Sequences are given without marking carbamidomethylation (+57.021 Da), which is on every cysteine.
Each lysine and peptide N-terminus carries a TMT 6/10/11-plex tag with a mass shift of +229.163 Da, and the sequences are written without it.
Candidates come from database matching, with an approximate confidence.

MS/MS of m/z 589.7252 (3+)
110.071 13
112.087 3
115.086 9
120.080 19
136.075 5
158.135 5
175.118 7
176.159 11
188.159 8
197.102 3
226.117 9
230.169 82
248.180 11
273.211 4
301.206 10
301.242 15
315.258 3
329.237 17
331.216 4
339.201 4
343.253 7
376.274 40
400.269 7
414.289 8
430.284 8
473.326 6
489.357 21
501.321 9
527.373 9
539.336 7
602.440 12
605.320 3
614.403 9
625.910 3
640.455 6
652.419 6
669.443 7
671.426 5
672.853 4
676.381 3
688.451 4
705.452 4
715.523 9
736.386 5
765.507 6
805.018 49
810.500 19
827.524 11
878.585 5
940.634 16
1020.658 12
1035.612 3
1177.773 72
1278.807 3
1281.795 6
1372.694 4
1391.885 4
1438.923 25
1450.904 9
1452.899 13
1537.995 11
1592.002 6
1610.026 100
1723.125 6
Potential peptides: {"VTALGRPQLLLK": "99%"}
Molecular formula: C76[13C]8H149N19[15N]2O19
Bond coverage: 10 of 11
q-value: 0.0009
Protein: Proline dehydrogenase (NEMVEDRAFT_v1g115782, A7SEU7)
Organism: Nematostella vectensis
Peak annotations: immonium R-NH3 (112.087), cleaved tag (230.169), a1 (301.242), b1 (329.237), int PQL (339.201), y1 (376.274), b2 (430.284), a3 (473.326), y2 (489.357), b3 (501.321), y3 (602.440), b4 (614.403), y10^2+ (669.443), b5 (671.426), y4 (715.523), b6-NH3 (810.500), b6 (827.524), y6 (940.634), b8-NH3 (1035.612), b10 (1278.807), b11 (1391.885), y11 (1438.923)

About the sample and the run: Sampled organism(s): Nematostella vectensis. Experimental condition: material: decellularized mesoglea (extracellular matrix). Digestion protease: trypsin. Acquired on Q Exactive.